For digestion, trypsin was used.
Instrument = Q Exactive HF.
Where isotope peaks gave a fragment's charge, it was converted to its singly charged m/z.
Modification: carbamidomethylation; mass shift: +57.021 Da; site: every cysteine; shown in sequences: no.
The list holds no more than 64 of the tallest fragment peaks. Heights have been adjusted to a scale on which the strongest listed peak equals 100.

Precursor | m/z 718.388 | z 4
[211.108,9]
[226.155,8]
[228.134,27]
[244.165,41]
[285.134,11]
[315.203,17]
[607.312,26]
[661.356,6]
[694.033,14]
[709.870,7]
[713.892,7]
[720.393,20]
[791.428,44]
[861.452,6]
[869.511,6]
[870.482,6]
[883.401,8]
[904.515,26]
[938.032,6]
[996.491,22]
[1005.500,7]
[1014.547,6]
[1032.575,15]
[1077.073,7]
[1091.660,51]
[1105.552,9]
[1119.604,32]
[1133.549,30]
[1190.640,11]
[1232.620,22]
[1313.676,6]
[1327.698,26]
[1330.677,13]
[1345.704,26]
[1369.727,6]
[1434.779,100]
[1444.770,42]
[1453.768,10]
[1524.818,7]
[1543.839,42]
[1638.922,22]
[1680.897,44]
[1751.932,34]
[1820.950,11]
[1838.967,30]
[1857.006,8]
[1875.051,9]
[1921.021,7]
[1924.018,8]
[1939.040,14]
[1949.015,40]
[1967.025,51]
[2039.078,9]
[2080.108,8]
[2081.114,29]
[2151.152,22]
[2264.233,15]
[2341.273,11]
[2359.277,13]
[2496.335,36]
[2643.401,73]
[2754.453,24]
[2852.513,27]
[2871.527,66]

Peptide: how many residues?
25 residues.

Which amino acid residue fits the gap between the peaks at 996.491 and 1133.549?
They sit 137.058 apart, and that matches histidine (H) (residue mass 137.059).

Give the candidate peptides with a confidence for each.
1. VQFHQDQIHVLVVHASQLAIYEAPK, probability 99%

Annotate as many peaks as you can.
244.165 y2 +PK | 315.203 y3 +A | 607.312 y5 +YE | 720.393 y6 +I | 791.428 y7 +A | 904.515 y8 +L | 1032.575 y9 +Q | 1119.604 y10 +S | 1190.640 y11 +A | 1327.698 y12 +H | 713.892 y13^2+ +V | 1638.922 y15 +LV | 1875.051 y17 +HV | 938.032 y17^2+ | 2359.277 y21 | 2496.335 y22 +H | 2643.401 y23 +F | 228.134 b2 +VQ | 883.401 b7 | 996.491 b8 +I | 1133.549 b9 +H | 1232.620 b10 +V | 1345.704 b11 +L | 1444.770 b12 +V | 1543.839 b13 +V | 1680.897 b14 +H | 1751.932 b15 +A | 1838.967 b16 +S | 1967.025 b17 +Q | 2080.108 b18 +L | 2151.152 b19 +A | 2264.233 b20 +I | 226.155 y2-H2O | 2341.273 y21-H2O | 2754.453 y24-NH3 | 211.108 b2-NH3 | 1820.950 b16-H2O | 1949.015 b17-H2O | 1105.552 a9 | 1939.040 a17 | 285.134 int FH

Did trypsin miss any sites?
None present.